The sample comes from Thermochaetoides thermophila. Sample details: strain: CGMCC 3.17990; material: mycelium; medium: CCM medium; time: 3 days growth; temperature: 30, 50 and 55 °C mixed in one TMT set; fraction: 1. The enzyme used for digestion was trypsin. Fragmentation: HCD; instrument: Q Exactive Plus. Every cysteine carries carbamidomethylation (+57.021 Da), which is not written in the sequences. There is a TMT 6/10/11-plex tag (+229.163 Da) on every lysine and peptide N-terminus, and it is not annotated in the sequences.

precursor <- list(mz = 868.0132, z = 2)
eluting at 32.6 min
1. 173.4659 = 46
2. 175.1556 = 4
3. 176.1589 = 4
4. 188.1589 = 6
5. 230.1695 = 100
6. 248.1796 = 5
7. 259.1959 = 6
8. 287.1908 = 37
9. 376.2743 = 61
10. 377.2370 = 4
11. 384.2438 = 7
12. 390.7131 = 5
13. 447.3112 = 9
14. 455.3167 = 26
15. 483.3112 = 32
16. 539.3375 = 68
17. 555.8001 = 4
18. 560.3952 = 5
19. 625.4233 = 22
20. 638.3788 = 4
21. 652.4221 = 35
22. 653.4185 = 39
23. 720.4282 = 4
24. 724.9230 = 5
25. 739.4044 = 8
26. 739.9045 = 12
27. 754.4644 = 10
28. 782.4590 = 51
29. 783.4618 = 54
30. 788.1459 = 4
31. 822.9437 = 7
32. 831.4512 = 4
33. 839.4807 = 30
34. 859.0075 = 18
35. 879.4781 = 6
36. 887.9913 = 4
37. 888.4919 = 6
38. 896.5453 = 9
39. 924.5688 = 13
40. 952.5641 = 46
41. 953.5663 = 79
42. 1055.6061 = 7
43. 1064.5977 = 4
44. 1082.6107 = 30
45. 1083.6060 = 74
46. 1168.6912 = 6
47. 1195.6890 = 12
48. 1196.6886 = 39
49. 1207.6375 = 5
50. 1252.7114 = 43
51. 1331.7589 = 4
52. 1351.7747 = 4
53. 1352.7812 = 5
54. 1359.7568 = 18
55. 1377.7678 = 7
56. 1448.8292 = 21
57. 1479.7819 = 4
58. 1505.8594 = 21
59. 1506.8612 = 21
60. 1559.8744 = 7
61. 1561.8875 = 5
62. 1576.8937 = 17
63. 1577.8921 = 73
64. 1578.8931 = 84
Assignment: GPVGLEGLMIYK (very high)
Modifications: only the fixed ones
Molecular formula: C75[13C]8H137N15[15N]2O20S
Theoretical neutral mass: 1734.0156 Da
Error: -2.1 ppm
Backbone bonds with an ion: 11 of 11
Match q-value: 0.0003
Protein: glutamate-5-semialdehyde dehydrogenase (CTHT_0051500, G0SDE5)
Protein positions: 406-417
Organism: Chaetomium thermophilum
Neutral mass: 1734.012 Da
Assignments: [(230.1695, "whole tag"), (259.1959, "a1"), (287.1908, "b1"), (376.2743, "y1"), (384.2438, "b2"), (455.3167, "a3"), (483.3112, "b3"), (539.3375, "y2"), (625.4233, "a5"), (652.4221, "y3"), (653.4185, "b5"), (724.9230, "y11++"), (754.4644, "a6"), (782.4590, "b6"), (783.4618, "y4"), (839.4807, "b7"), (859.0075, "parent-H2O++"), (896.5453, "y5"), (924.5688, "a8"), (952.5641, "b8"), (953.5663, "y6"), (1055.6061, "a9"), (1064.5977, "y7-H2O"), (1082.6107, "y7"), (1083.6060, "b9"), (1168.6912, "a10"), (1195.6890, "y8"), (1196.6886, "b10"), (1252.7114, "y9"), (1331.7589, "a11"), (1351.7747, "y10"), (1352.7812, "y10 isotope"), (1359.7568, "b11"), (1448.8292, "y11")]